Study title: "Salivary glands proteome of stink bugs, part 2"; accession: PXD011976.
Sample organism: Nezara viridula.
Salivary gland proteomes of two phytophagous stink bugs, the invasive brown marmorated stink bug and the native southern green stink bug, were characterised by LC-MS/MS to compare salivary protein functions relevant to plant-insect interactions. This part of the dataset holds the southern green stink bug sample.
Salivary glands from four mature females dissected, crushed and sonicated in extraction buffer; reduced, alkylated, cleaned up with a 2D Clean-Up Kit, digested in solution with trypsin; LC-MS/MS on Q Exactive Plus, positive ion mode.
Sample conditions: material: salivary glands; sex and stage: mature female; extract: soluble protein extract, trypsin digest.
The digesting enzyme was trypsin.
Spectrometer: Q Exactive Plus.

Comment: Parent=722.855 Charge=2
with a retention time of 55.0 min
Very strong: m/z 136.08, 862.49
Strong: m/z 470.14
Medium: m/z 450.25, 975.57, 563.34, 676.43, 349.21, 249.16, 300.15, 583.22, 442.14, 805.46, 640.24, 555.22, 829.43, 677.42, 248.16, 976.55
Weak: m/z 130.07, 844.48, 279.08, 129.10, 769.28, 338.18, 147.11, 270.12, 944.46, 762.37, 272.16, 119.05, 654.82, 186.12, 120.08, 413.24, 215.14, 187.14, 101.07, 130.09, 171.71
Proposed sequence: C(+39.99)YYIGEILTTTK (confidence 70%)
Neutral mass: 1443.695 Da
Ions assigned: imm. Y (136.08) | y8 (862.49) | b3 (470.14) | y4 (450.25) | y9 (975.57) | y5 (563.34) | y6 (676.43) | y3 (349.21) | IGE internal (300.15) | b4 (583.22) | a3 (442.14) | y7 (805.46) | b5 (640.24) | a4 (555.22) | y2 (248.16) | y8-H2O (844.48) | a2 (279.08) | y1-H2O (129.10) | b6 (769.28) | y1 (147.11) | IGEI internal (413.24) | LT internal (215.14) | LT-CO internal (187.14) | y1-NH3 (130.09)